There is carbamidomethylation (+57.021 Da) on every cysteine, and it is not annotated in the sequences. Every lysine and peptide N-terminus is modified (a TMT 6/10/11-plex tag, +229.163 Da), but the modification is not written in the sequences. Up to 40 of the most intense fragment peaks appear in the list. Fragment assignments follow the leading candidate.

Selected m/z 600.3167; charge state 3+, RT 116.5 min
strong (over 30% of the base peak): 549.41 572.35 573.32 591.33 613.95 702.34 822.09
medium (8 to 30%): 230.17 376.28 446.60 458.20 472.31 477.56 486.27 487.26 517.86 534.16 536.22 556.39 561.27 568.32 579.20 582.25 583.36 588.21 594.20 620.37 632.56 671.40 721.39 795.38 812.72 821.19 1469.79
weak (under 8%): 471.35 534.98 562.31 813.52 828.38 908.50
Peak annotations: 549.41 = y6(2+) | 702.34 = b4 | 613.95 = y7(2+) | 671.40 = y8(2+) | 536.22 = y2 | 458.20 = b2 | 632.56 = b8(2+) | 486.27 = b6(2+) or y9(3+) | 376.28 = y1 | 828.38 = y4
Interpretation: IDDEIRYECK
Confidence: 0.99
Modified residues: only the fixed ones | Elemental formula: C72[13C]8H129N17[15N]2O25S | Error: -3.0 ppm | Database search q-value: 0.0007 | Protein match: Complement factor H (Cfh, Q91YB6) | Organism: Rattus norvegicus | Measured neutral mass: 1797.928 Da

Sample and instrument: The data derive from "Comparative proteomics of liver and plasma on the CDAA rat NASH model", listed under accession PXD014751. Species sampled: Rattus norvegicus. Liver homogenised, or plasma depleted of six abundant proteins; SDS denaturation, TCEP/iodoacetamide, acetone precipitation, trypsin/LysC digest, TMT labelling, high-pH reversed-phase fractionation into 8 fractions; nanoLC C18 75 cm, Orbitrap Fusion Lumos SPS-MS3. The digestion used trypsin. Instrument: Orbitrap Fusion Lumos; fragmentation: CID. Expect fragment mass errors of up to 0.5 m/z.